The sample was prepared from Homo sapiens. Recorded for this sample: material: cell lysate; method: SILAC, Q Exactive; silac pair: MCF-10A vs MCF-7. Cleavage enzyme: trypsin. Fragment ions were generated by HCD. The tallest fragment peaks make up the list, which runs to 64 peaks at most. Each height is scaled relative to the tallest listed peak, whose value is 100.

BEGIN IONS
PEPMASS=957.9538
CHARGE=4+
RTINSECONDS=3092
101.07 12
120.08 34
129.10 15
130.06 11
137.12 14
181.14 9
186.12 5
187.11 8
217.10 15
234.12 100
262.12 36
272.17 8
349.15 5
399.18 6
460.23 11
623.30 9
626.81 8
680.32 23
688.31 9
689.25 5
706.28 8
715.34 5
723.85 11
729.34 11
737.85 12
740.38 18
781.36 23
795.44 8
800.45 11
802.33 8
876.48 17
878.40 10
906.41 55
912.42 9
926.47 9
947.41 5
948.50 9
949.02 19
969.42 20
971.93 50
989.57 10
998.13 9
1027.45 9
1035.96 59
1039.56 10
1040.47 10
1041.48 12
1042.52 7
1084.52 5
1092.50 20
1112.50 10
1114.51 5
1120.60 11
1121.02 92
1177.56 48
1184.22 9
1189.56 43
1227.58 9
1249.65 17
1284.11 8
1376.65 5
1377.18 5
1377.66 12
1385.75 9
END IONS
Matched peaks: 234.12 a2; 1121.02 y22++; 1035.96 y20++; 906.41 y18++; 971.93 y19++; 1177.56 y23++; 1189.56 y34+++; 262.12 b2; 120.08 Imm-F; 781.36 y7; 680.32 y6; 1092.50 y21++; 969.42 y9; 737.85 b13++; 101.07 Imm-Q; 1041.48 y10 13C; 460.23 y4; 729.34 b13-NH3++; 1040.47 y10; 1112.50 y22-NH3++; 1027.45 y20-NH3++; 688.31 b12++; 623.30 y5; 1284.11 y25++; 272.17 y2; 706.28 b6; 802.33 b7-NH3; 689.25 b6-NH3; 186.12 int(GK); 349.15 b3; 1376.65 y27++; 947.41 b8
Best hit: NFSDNQLQEGKNVIGLQMGTNRGASQAGMTGYGMPR picked at isotope +1
Match probability: 90%
Monoisotopic mass: 3826.7938 Da
Explained intensity: 70%
Cleavages seen: 20 of 35
Measured neutral mass: 3827.786 Da (M+1 peak)
Order not shown by the fragments: N1-F2, D4-Q6, L7-Q8, G10-K11, G19-Q26, G28-M29, G33-M34, P35-R36